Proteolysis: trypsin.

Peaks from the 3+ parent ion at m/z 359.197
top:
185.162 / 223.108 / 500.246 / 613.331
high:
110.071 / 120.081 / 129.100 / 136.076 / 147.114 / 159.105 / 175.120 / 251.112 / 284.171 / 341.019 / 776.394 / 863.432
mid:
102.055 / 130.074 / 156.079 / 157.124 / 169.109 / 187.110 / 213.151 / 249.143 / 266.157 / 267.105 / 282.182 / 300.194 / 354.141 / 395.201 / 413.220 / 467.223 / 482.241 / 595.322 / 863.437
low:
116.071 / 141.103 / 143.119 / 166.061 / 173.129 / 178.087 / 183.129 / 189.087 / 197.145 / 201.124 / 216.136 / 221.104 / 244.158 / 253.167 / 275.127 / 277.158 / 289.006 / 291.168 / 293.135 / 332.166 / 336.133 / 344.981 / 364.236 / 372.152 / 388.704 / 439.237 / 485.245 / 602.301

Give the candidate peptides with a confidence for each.
LVSYLSEHK [almost certain]

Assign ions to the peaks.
{"147.114": "y1", "284.171": "y2", "413.220": "y3", "500.246": "y4", "613.331": "y5", "776.394": "y6", "388.704": "y6++", "863.432": "y7", "300.194": "b3", "395.201": "y3-H2O", "482.241": "y4-H2O", "595.322": "y5-H2O", "282.182": "b3-H2O", "185.162": "a2", "173.129": "int(LS-CO)", "187.110": "int(VS)", "201.124": "int(LS)", "277.158": "int(YL)", "336.133": "int(SEH-H2O)", "354.141": "int(SEH)", "102.055": "imm(E)", "110.071": "imm(H)", "136.076": "imm(Y)"}

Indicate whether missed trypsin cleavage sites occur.
Missed cleavages: none.

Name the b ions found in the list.
b3.

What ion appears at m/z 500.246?
The signal at m/z 500.246 corresponds to y4, namely the last 4 residues (SEHK), charge 1+.